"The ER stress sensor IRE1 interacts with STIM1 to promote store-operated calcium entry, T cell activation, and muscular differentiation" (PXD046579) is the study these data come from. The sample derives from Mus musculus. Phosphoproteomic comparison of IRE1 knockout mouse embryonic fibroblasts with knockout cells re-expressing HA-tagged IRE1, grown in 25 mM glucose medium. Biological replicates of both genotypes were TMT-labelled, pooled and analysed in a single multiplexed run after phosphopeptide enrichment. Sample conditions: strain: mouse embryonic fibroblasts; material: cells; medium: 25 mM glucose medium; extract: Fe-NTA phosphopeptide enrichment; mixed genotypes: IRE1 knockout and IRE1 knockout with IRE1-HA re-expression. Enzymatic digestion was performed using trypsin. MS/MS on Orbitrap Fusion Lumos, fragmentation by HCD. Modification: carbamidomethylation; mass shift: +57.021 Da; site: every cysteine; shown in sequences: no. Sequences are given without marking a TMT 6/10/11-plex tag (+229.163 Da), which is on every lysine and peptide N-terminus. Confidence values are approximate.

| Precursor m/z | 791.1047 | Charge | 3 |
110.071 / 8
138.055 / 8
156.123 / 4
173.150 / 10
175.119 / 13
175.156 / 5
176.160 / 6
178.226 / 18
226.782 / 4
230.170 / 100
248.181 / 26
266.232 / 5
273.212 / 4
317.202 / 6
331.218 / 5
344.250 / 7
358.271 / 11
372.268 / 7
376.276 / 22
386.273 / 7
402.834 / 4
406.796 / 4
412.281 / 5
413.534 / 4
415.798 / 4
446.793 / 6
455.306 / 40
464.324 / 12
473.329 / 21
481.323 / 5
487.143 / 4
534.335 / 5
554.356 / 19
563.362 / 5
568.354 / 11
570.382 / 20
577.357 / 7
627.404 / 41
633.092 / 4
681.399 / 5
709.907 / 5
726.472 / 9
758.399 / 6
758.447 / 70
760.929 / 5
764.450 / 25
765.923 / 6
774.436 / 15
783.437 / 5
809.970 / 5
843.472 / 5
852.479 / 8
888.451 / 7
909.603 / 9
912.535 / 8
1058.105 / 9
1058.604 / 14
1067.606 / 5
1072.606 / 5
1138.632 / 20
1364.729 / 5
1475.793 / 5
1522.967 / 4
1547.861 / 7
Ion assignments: 230.17 = cleaved tag, 372.27 = b2 2+, 376.28 = y1, 386.27 = b1, 412.28 = b3-NH3 2+, 455.31 = b4-H3PO4 2+, 473.33 = y2, 568.35 = b6-H3PO4 2+, 570.38 = y3, 627.40 = y4, 681.40 = b8-H3PO4 2+, 709.91 = b9-H3PO4 2+, 726.47 = y5, 758.45 = precursor-H3PO4 3+, 774.44 = b10-H3PO4 2+, 852.48 = b12-H3PO4 2+, 909.60 = b4-H3PO4, 912.54 = y7, 1138.63 = y9, 1364.73 = y11, 1547.86 = b10-H3PO4
Possible peptides: {"RKPS[Phospho]PEPEGEVGPPK": "99%"}
Modifications: phosphorylation on S4 | Elemental formula: C94[13C]12H175N23[15N]3O32P | Theoretical neutral mass: 2370.2917 Da | Mass error: +0.2 ppm | Bond coverage: 10 of 14 | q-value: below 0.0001 | From protein: Interferon regulatory factor 2-binding protein 2 (Irf2bp2, E9Q1P8) | Protein positions: 340-354 | Measured neutral mass: 2370.292 Da | Order taken from the database: P3-S4, P5-E6, P7-E8, G9-E10